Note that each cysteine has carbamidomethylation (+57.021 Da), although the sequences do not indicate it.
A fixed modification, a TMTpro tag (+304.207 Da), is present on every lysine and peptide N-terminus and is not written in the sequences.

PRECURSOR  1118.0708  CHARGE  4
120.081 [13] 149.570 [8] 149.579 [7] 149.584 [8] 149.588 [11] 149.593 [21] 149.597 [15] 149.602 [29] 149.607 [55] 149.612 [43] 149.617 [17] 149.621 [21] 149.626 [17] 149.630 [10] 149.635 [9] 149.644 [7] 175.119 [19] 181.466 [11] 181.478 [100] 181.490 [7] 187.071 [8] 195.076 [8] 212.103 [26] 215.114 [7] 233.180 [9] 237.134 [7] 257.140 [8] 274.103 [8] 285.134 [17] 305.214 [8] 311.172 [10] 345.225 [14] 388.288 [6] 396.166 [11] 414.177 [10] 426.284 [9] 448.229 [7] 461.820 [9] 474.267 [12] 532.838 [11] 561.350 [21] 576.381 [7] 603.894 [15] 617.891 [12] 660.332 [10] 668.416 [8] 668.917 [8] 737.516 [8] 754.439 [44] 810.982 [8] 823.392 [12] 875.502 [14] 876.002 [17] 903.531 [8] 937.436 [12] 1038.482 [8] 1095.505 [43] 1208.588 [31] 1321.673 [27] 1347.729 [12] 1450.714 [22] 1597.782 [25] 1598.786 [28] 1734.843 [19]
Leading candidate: KGGVNGLTGDLEFGENGGNPNVHFEILGTNYGEELGR
How sure: 0.99
Alternatives: n/a
Modifications: only the fixed ones; Mass error: -0.1 ppm; Intensity explained: 49%; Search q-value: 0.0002; From protein: Glutamate receptor ionotropic, delta-2 (Grid2, Q61625); Protein positions: 375-411; Taxon: Mus musculus; Neutral mass: 4468.254 Da
Annotation:
- 175.119: y1+
- 345.225: y3+
- 474.267: y4+
- 660.332: y6+
- 823.392: y7+
- 937.436: y8+
- 1038.482: y9+
- 1095.505: y10+
- 1208.588: y11+
- 1321.673: y12+
- 1450.714: y13+
- 1597.782: y14+
- 1734.843: y15+
- 737.516: b1+
- 426.284: b3++
- 532.838: b5++
- 561.350: b6++
- 617.891: b7++
- 668.416: b8++
- 754.439: b10++
- 810.982: b11++
- 875.502: b12++
- 215.114: y2-NH3+
- 274.103: int. TGD
- 311.172: int. PNV
- 396.166: int. HFE-H2O
- 414.177: int. HFE
- 448.229: int. PNVH
- 120.081: imm. F
- 305.214: whole tag
- 668.917: b8++ 13C
- 876.002: b12++ 13C
- 1598.786: y14+ 13C

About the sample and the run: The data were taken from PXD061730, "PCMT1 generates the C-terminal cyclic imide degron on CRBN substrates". The study's record names Homo sapiens and Mus musculus. Experimental condition: run type: fraction series; material: hippocampus; tmt channels: wild type and Crbn knockout mice (4 each); fraction: 10. The peptides come from proteins digested with trypsin. The peptide ions were fragmented by HCD; the mass spectrometer was Orbitrap Eclipse.